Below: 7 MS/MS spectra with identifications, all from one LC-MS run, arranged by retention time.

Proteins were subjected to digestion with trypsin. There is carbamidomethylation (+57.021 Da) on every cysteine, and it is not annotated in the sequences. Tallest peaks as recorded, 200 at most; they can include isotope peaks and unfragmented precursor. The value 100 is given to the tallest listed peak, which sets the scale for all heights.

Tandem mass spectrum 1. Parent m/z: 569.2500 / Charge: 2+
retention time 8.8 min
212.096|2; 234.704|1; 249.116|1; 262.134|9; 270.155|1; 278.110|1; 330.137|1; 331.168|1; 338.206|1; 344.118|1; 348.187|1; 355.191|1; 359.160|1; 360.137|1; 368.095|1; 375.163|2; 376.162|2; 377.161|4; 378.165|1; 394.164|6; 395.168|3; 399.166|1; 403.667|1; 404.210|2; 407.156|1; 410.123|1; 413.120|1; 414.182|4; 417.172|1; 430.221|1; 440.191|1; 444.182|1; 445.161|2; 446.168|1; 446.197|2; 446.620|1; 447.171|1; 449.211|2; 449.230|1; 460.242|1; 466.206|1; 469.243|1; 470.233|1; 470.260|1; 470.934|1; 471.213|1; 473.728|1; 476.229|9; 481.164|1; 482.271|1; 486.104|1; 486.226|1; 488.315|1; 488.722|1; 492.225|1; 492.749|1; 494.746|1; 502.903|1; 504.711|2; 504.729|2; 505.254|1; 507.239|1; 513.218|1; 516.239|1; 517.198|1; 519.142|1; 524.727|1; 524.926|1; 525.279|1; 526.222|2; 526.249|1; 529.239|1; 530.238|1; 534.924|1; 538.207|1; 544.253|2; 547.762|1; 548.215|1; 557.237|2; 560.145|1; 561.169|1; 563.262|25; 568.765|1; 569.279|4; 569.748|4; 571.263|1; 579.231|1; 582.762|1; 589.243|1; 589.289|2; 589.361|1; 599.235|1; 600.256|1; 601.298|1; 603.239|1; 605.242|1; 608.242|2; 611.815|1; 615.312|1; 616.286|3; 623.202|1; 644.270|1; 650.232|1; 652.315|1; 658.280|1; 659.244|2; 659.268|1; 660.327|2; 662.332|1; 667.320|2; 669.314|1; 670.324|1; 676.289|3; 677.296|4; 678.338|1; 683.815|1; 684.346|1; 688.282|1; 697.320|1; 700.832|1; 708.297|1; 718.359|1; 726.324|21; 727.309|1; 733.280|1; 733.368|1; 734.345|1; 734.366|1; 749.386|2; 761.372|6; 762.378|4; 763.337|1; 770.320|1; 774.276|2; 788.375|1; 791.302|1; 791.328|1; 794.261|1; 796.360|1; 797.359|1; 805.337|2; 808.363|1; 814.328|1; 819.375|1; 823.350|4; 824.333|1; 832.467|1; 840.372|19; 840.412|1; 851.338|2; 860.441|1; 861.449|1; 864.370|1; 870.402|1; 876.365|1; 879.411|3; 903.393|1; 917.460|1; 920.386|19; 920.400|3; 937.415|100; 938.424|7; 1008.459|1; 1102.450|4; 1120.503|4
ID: EAPNYSVDDK (0.99)
Chemical formula: C48H72N12O20
Monoisotopic mass: 1136.4986 Da
Share of listed intensity explained: 53%
Peaks accounted for: 262.134 y2, 278.110 internal NY, 360.137 y3-NH3, 375.163 internal PNY, 377.161 y3, 378.165 y3 isotope, 394.164 b4-H2O, 395.168 b4-H2O isotope, 446.197 internal APNY, 476.229 y4, 504.729 y9++, 557.237 b5-H2O, 563.262 y5, 644.270 b6-H2O, 676.289 internal PNYSVD, 726.324 y6, 823.350 y7-NH3, 840.372 y7, 876.365 b8, 920.400 y8-NH3, 937.415 y8, 938.424 y8 isotope, 1008.459 y9

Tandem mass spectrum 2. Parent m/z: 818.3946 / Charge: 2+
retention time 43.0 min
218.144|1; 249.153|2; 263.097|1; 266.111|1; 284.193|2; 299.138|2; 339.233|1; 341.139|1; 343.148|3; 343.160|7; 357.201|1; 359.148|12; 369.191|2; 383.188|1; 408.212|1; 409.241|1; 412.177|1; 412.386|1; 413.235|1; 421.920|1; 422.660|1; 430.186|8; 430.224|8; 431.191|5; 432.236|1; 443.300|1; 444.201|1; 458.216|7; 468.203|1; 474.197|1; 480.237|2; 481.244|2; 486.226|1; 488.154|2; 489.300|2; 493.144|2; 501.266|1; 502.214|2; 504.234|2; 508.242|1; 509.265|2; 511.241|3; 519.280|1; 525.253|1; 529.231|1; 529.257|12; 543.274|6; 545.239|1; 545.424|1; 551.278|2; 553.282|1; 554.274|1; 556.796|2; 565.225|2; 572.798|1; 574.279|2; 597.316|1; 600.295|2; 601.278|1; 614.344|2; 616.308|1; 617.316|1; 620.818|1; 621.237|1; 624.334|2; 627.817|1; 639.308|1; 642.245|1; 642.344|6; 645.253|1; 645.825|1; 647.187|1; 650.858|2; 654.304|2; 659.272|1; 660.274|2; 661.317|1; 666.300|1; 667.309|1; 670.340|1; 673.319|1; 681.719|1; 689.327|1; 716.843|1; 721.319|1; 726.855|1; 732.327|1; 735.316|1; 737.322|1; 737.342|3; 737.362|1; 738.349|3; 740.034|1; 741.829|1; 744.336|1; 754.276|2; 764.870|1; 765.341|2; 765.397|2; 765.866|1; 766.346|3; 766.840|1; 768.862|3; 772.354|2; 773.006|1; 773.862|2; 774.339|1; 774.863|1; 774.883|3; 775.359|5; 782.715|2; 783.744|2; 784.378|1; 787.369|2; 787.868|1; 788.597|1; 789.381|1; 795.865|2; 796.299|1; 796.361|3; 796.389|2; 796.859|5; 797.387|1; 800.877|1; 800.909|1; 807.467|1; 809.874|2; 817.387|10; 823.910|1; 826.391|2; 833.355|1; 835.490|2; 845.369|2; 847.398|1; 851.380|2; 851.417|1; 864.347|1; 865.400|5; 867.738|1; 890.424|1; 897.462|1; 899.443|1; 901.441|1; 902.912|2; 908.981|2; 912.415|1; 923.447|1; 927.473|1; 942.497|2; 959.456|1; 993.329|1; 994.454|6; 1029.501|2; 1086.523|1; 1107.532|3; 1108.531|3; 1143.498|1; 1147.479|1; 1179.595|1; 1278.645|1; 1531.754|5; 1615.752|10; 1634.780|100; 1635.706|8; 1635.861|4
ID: VSGDVALEQADAFDAK (0.99)
Chemical formula: C70H110N18O27
Monoisotopic mass: 1634.7788 Da
Share of listed intensity explained: 21%
Peaks accounted for: 341.139 b4-H2O, 359.148 b4, 430.224 a5, 458.216 b5, 480.237 y4, 501.266 a6, 511.241 b6-H2O, 529.257 b6, 551.278 y5, 554.274 y10++, 614.344 a7, 624.334 b7-H2O, 639.308 y12++, 642.344 b7, 666.300 y6, 716.843 y14-NH3++, 737.342 y7, 738.349 y7 isotope, 768.862 y15++, 809.874 prec-NH3++, 847.398 y8-H2O, 865.400 y8, 899.443 b9, 994.454 y9, 1107.532 y10, 1108.531 y10 isotope

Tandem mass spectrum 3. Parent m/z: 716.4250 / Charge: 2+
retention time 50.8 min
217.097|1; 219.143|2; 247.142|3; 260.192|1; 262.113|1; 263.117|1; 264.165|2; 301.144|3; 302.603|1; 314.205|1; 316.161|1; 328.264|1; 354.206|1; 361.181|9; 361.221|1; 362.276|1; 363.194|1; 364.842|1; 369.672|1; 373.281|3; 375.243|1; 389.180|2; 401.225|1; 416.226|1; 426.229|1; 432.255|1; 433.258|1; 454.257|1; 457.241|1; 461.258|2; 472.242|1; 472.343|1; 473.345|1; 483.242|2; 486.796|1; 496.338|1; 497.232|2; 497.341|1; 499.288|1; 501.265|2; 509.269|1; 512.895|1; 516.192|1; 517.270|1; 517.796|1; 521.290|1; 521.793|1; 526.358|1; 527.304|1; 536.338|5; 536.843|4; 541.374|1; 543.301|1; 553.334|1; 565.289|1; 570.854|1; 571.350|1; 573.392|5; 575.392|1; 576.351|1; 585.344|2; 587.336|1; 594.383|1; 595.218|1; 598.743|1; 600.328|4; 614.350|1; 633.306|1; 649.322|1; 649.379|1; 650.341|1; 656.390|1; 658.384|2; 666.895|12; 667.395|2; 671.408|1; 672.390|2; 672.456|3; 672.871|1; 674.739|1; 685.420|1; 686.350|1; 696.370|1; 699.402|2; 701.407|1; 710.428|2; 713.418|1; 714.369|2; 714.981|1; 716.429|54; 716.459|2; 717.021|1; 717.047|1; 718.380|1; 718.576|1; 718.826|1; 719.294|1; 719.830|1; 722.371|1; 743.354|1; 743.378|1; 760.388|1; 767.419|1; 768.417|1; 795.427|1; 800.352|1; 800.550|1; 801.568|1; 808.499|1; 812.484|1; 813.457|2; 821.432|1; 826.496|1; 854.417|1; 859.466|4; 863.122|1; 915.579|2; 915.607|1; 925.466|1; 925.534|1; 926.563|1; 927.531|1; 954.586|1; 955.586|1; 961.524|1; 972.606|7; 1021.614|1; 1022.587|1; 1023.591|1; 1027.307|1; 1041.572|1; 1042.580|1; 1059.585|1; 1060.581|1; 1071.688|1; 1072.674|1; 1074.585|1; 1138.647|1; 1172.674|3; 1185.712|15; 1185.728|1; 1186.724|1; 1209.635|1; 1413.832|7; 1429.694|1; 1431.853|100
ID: VFNVGDKVTVLIK (0.99)
Chemical formula: C67H114N16O18
Monoisotopic mass: 1430.8497 Da
Share of listed intensity explained: 69%
Peaks accounted for: 247.142 b2, 260.192 y2, 314.205 internal TVL, 361.181 b3, 373.281 y3, 472.242 b9-NH3++, 472.343 y4, 486.796 y9++, 517.270 b5, 521.290 b10-H2O++, 521.793 b10-H2O++ isotope, 536.338 y10++, 536.843 y10++ isotope, 573.392 y5, 658.384 y12-NH3++, 666.895 y12++, 667.395 y12++ isotope, 672.456 y6, 716.429 prec++, 743.378 b7-NH3, 760.388 b7, 800.550 y7, 859.466 b8, 915.579 y8, 954.586 y9-H2O, 955.586 y9-NH3, 972.606 y9, 1041.572 b10-H2O, 1042.580 b10-H2O isotope, 1059.585 b10, 1060.581 b10 isotope, 1071.688 y10, 1172.674 b11, 1185.712 y11, 1186.724 y11 isotope, 1431.853 prec

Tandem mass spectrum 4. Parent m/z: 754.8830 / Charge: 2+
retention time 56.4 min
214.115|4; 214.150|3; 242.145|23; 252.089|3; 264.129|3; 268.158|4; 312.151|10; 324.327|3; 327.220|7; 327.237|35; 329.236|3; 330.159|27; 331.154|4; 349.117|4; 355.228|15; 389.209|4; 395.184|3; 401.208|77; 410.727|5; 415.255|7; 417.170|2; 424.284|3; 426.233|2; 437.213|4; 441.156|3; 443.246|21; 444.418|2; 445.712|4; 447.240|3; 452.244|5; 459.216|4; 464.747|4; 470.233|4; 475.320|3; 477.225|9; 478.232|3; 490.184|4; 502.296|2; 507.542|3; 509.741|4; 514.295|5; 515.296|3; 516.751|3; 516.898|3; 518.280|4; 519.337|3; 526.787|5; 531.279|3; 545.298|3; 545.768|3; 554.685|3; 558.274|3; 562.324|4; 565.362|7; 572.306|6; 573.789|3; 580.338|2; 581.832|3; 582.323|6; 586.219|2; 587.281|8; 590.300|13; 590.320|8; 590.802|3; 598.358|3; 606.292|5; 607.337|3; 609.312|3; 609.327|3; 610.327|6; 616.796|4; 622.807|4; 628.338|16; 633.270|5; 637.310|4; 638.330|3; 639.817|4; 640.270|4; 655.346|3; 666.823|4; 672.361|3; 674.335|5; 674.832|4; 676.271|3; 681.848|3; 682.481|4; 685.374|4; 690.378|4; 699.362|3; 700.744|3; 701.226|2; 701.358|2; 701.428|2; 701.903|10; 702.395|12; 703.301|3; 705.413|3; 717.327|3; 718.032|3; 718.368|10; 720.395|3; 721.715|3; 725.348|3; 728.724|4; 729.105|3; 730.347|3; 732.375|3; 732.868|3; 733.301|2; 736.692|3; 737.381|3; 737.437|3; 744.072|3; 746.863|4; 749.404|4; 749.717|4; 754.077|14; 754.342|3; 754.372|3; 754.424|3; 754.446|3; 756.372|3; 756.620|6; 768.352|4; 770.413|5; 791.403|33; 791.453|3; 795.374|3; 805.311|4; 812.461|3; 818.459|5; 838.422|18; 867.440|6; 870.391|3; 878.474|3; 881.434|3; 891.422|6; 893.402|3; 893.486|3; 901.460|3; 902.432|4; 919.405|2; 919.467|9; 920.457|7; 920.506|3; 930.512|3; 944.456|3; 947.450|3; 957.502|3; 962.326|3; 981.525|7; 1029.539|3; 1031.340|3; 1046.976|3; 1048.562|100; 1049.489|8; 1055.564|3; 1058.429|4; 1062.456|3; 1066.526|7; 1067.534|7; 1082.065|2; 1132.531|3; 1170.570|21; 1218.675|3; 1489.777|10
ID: LSELFQYNIPER (0.99)
Chemical formula: C69H105N17O21
Monoisotopic mass: 1507.7671 Da
Share of listed intensity explained: 29%
Peaks accounted for: 312.151 b3-H2O, 330.159 b3, 401.208 y3, 415.255 a4, 443.246 b4, 514.295 y4, 515.296 y4 isotope, 572.306 b5-H2O, 590.300 y9++, 590.320 b5, 590.802 y9++ isotope, 610.327 y5-H2O, 628.338 y5, 690.378 a6, 701.358 b6-NH3, 718.368 b6, 791.403 y6, 881.434 b7, 901.460 y7-H2O, 902.432 y7-NH3, 919.467 y7, 1049.489 y8-NH3, 1066.526 y8, 1067.534 y8 isotope

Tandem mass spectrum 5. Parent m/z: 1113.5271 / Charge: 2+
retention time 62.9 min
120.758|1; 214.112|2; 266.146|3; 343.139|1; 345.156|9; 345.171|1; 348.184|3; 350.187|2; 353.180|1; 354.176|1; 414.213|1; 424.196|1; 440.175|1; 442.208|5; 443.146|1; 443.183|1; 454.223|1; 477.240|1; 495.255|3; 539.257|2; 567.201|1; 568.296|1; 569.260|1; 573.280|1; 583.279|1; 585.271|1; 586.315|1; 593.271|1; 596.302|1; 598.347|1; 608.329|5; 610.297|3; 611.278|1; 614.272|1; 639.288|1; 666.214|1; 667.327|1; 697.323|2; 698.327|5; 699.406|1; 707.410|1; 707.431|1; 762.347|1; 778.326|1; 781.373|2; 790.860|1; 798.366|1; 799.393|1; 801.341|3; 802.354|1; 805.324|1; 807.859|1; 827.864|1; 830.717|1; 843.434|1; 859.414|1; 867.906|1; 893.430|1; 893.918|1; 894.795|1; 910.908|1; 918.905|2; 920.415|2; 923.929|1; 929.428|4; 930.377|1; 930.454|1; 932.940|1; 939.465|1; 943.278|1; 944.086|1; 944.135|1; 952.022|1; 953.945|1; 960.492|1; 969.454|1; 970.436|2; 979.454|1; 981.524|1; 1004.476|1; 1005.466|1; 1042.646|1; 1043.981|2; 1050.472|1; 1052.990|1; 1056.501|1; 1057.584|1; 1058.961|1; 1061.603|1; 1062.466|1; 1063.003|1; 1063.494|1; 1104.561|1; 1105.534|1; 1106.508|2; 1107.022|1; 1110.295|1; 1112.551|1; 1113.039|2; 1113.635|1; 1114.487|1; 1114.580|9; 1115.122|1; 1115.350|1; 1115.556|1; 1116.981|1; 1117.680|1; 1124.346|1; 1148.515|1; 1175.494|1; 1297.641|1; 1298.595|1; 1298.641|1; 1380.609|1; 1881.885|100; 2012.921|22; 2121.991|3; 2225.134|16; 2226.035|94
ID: NVMPPASTMSETGTDVLFGSGK (0.99)
Chemical formula: C94H152N24O34S2
Monoisotopic mass: 2225.0344 Da
Share of listed intensity explained: 69%
Peaks accounted for: 266.146 internal PPA, 345.156 b3, 348.184 y4, 353.180 internal PPAS, 414.213 a4, 424.196 b4-H2O, 442.208 b4, 454.223 internal PPAST, 477.240 y5-H2O, 495.255 y5, 539.257 b5, 593.271 b6-NH3, 608.329 y6, 610.297 b6, 697.323 b7, 707.410 y7, 798.366 b8, 929.428 b9, 932.940 y19-NH3++, 1056.501 y21++, 1297.641 y13, 1298.641 y13 isotope, 1881.885 y19, 2012.921 y20, 2226.035 prec

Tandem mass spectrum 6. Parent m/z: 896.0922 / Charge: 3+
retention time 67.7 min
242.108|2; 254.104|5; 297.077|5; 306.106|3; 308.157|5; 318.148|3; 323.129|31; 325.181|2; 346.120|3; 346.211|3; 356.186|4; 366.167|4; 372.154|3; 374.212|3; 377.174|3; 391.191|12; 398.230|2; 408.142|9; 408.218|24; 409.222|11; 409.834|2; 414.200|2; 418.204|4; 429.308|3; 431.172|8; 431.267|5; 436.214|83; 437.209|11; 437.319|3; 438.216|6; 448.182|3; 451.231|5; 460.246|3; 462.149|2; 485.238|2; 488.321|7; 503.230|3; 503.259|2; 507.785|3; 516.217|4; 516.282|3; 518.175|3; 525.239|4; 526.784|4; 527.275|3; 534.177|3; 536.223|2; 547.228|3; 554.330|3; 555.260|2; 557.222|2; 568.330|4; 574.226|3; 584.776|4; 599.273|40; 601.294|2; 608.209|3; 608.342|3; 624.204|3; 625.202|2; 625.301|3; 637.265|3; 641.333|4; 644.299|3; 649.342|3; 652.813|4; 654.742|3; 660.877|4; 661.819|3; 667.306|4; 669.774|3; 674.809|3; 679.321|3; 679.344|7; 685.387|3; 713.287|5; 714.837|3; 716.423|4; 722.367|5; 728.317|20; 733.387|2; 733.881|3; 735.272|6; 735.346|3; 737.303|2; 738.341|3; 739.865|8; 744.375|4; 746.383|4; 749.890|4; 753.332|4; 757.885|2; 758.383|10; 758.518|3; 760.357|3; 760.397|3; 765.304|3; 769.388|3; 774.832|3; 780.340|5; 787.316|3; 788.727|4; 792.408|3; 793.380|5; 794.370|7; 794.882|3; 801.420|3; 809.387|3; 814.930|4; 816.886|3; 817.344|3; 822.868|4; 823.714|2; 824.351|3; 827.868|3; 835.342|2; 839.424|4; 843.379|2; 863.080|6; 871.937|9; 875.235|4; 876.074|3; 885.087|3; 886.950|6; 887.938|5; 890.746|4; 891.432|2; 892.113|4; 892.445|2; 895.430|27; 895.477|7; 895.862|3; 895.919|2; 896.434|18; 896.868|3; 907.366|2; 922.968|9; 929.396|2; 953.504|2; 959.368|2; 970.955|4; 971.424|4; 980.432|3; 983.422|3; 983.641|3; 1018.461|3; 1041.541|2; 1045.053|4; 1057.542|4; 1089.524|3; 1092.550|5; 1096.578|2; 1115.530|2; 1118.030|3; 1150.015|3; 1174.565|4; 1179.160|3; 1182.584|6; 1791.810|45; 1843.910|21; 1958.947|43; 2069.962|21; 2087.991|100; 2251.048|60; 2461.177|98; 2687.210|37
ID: (pyro)-QNPLYEDTDLAYLDTHYYGGVKK (0.99)
Chemical formula: C123H176N28O40
Monoisotopic mass: 2685.2599 Da
Share of listed intensity explained: 46%
Peaks accounted for: 306.106 b3-NH3, 323.129 b3, 408.142 internal YED, 418.204 b4-H2O, 436.214 b4, 488.321 y5, 526.784 y9++, 599.273 b5, 722.367 y12++, 728.317 b6, 757.885 y13++, 871.937 y15++, 970.955 y17-H2O++, 1018.461 b17++, 1182.584 y20++, 1843.910 y16, 1958.947 y17, 2069.962 y18-H2O, 2087.991 y18, 2251.048 y19, 2461.177 y21

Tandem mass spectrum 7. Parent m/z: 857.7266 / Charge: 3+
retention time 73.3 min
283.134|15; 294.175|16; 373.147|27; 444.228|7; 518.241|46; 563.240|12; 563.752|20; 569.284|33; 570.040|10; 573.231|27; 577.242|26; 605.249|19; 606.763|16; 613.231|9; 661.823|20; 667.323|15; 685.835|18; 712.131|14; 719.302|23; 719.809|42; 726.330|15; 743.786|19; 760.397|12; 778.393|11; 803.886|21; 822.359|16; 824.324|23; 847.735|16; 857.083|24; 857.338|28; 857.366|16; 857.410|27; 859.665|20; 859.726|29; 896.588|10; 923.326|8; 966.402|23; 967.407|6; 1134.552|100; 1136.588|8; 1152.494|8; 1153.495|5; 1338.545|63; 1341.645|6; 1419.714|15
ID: HSLCDPNAAWGEVPQMLFEGNAK (0.90)
Chemical formula: C112H167N31O35S2
Monoisotopic mass: 2570.1682 Da
Share of listed intensity explained: 37%
Peaks accounted for: 373.147 internal WGE, 605.249 b11++, 613.231 b5, 719.302 b13++, 760.397 y7-H2O, 778.393 y7, 824.324 b7, 966.402 b9, 967.407 b9 isotope, 1134.552 y10, 1152.494 b10, 1153.495 b10 isotope, 1338.545 b12, 1419.714 y13